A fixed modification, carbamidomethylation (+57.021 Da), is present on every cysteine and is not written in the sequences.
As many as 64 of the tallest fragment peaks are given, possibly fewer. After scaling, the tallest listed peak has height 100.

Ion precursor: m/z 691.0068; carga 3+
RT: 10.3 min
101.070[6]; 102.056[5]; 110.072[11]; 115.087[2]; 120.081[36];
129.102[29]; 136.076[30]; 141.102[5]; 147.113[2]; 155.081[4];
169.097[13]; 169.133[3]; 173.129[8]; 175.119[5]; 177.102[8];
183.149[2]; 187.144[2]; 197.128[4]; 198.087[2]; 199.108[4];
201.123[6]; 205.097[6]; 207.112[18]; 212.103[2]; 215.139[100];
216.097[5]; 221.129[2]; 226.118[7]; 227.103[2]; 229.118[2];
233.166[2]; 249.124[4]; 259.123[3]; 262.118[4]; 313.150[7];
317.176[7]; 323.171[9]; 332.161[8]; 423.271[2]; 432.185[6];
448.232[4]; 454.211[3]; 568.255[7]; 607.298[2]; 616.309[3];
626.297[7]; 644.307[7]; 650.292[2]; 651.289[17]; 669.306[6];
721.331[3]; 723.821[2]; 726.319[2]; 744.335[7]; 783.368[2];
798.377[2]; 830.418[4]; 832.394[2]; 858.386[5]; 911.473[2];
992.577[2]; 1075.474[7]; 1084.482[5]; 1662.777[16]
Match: PAYPAGSPGYNPPQMNTLPV
Conf.: 0.90
Also possible: none close
Mods: none
Formula: C94H139N23O28S
Theoretical neutral mass: 2069.9881 Da
Matched intensity: 49%
Bonds covered: 6 of 19
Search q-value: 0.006
Protein: Galectin-4 (Lgals4, Q8K419)
Residues: 166-185
Fragment assignments: y2 (215.139); imm. Y (136.076); b2 (169.097); int. PPQ (323.171); b3 (332.161); b7-H2O (626.297); int. PAG (226.118); int. PPQMN (568.255); b7 (644.307); int. PAGS (313.150); b11 (1075.474); int. PPQMNT (669.306); imm. Q (101.070); int. PGYN (432.185); int. AGS (216.097); a2 (141.102); y2-H2O (197.128); a7 (616.309); int. PPQM (454.211); int. AGS-H2O (198.087); b9 (798.377)

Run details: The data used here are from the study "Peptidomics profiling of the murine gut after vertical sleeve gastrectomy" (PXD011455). Taxon: Mus musculus. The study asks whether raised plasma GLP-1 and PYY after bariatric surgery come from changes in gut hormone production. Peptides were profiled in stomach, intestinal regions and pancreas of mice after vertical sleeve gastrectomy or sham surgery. Sample details: extract: 80% acetonitrile supernatant, HLB solid phase extraction, reduced and alkylated peptides. Protease treatment was omitted before the peptides were measured. The mass spectrometer used for acquisition was Q Exactive.